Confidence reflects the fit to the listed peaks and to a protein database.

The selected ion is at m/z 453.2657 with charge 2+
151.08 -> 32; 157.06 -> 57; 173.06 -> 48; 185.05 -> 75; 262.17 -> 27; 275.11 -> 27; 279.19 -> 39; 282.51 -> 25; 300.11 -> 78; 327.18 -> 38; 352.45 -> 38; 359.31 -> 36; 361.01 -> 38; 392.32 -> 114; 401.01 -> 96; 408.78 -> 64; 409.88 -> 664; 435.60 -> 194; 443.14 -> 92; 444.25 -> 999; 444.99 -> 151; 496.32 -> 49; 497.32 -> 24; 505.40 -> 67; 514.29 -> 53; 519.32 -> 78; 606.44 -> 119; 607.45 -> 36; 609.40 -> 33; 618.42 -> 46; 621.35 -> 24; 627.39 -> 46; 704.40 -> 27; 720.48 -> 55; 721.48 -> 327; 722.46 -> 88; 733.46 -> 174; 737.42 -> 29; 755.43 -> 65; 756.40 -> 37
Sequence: SPDTILQK[Label:2H(4)], near certain
Molecular formula: C39H64[2H]4N10O14; Theoretical neutral mass: 904.5168 Da; Precursor error: +0.1 ppm; Explained intensity: 73%; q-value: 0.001; Source protein: Eukaryotic translation initiation factor 2 subunit 2 (EIF2S2, P20042)
What each peak is:
151.08 -> 32 "y1+"; 157.06 -> 57 "a2+"; 173.06 -> 48 "none"; 185.05 -> 75 "b2+"; 262.17 -> 27 "y2-NH3+"; 275.11 -> 27 "none"; 279.19 -> 39 "y2+"; 282.51 -> 25 "none"; 300.11 -> 78 "b3+"; 327.18 -> 38 "none"; 352.45 -> 38 "none"; 359.31 -> 36 "none"; 361.01 -> 38 "none"; 392.32 -> 114 "y3+"; 401.01 -> 96 "y7-H2O++ or b4+"; 408.78 -> 64 "none"; 409.88 -> 664 "y7++"; 435.60 -> 194 "none"; 443.14 -> 92 "none"; 444.25 -> 999 "p-H2O++"; 444.99 -> 151 "none"; 496.32 -> 49 "b5-H2O+"; 497.32 -> 24 "none"; 505.40 -> 67 "y4+"; 514.29 -> 53 "b5+"; 519.32 -> 78 "none"; 606.44 -> 119 "y5+"; 607.45 -> 36 "y5+ iso1"; 609.40 -> 33 "b6-H2O+"; 618.42 -> 46 "none"; 621.35 -> 24 "none"; 627.39 -> 46 "b6+"; 704.40 -> 27 "y6-NH3+"; 720.48 -> 55 "none"; 721.48 -> 327 "y6+"; 722.46 -> 88 "y6+ iso1"; 733.46 -> 174 "none"; 737.42 -> 29 "b7-H2O+"; 755.43 -> 65 "b7+"; 756.40 -> 37 "b7+ iso1"

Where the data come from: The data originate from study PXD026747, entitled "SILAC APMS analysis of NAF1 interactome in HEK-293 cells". Material from Homo sapiens was analysed. The protein sample was treated with trypsin for digestion. MS instrument: LTQ Orbitrap Elite. Fragment m/z values are accurate only to about 0.5.